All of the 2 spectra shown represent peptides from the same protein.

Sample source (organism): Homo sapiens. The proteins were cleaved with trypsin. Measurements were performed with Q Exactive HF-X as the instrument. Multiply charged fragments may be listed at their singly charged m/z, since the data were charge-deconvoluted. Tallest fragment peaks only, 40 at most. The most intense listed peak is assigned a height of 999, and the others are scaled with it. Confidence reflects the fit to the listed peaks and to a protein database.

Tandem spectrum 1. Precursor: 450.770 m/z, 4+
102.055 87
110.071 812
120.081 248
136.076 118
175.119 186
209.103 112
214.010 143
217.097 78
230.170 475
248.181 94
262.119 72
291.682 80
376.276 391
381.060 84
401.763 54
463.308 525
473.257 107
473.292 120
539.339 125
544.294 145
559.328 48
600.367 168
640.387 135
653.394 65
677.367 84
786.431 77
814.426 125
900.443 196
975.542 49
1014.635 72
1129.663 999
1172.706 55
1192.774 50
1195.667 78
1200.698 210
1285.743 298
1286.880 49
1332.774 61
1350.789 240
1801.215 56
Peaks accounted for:
102.055,immonium E
110.071,immonium H
209.103,internal-AH
230.170,tag ion
291.682,y3-18^2
376.276,y1
463.308,y2
473.257,b2
473.292,internal-K[TMT6plex]D
544.294,b3
600.367,y3
653.394,y4-18
786.431,y5
1014.635,b5
1129.663,b6
1172.706,a7
1200.698,b7
Top candidate: [TMT6plex]-ENALK[TMT6plex]DAHSK[TMT6plex]
Confidence: 0.99
Alternatives: none

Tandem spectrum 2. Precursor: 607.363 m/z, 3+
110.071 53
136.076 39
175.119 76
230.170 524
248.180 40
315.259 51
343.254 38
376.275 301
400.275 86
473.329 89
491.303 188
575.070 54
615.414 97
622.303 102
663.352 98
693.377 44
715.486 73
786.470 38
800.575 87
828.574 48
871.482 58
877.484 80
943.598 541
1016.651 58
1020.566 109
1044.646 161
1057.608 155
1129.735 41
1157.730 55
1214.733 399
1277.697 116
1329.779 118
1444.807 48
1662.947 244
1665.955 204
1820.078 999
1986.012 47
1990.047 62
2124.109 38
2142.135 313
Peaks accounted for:
230.170,tag ion
376.275,y1
491.303,y2
663.352,y4
715.486,b2
800.575,a3
828.574,b3
877.484,y6
943.598,b4
1016.651,a5
1044.646,b5
1129.735,a6
1157.730,b6
1329.779,b8
1444.807,b9
1820.078,prec
Top candidate: [TMT6plex]-K[TMT6plex]QLDTLGN[Deamidated]DK[TMT6plex]
Confidence: 0.98
Alternatives: none

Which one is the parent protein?
Keratin, type II cytoskeletal 4 (KRT4, P19013).

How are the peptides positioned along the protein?
KQLDTLGNDK (197-206), ENALKDAHSK (391-400).

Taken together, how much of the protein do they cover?
Covered residues: 20/520 (4%).